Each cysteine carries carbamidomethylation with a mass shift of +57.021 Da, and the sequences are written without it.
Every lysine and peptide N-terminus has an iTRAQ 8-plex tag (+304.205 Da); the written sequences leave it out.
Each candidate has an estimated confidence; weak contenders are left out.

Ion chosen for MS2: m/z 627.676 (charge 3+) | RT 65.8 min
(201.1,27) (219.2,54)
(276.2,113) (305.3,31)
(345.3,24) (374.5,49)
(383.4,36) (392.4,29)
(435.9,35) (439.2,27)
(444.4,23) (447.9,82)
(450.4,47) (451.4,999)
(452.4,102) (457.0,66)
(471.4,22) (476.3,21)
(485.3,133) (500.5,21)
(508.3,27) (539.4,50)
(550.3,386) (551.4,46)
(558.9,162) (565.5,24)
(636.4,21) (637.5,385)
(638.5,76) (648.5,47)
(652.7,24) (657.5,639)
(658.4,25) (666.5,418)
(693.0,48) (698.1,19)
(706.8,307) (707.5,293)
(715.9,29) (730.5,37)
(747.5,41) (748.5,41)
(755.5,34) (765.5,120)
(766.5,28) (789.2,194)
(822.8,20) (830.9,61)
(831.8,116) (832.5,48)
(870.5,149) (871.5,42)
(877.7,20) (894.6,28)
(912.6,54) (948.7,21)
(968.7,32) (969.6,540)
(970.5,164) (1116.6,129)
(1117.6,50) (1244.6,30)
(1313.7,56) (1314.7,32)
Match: SFSEDVFQSVK
ID confidence: very strong, 99%
Molecular formula: C71[13C]14H133N19[15N]2O26; Theoretical neutral mass: 1880.0141 Da; Matched intensity: 79%; Bond coverage: 9 of 10; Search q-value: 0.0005; Protein: Similar to A-kinase anchor protein 11 (Protein kinase A-anchoring protein 11) (PRKA11) (A kinase anchor protein 220 kDa) (AKAP 220) (HAKAP220) (Akap11, A6HTX6); Location: 21-31
Assignments:
451.4: y1
657.5: b9-H2O++
969.6: b6
666.5: b9++
550.3: y2
637.5: y3
706.8: b10-H2O++
970.5: b6 isotope
558.9: b7++
870.5: b5
485.3: b6++
1116.6: b7
765.5: y4
276.2: y2++
452.4: y1 isotope
447.9: y5-H2O++
638.5: y3 isotope
457.0: y5++
1313.7: b9-H2O
912.6: y5
539.4: b2
1117.6: b7 isotope
551.4: y2 isotope
871.5: b5 isotope
748.5: y4-NH3
747.5: y4-H2O
383.4: y4++
435.9: b5++
755.5: b4
1244.6: b8
715.9: b10++
392.4: b1
766.5: y4 isotope
476.3: b6-H2O++

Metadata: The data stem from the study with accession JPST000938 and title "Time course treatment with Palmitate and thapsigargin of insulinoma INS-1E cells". Sample source (organism): Rattus rattus. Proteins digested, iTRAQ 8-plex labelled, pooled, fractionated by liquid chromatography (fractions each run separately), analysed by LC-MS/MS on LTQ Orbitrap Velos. Conditions of this sample: material: INS-1E insulinoma cells; strain: INS-1E. The peptides come from proteins digested with trypsin. MS2 spectra: CID, acquired on LTQ Orbitrap Velos. MS2 resolution: low (0.5 m/z tolerance).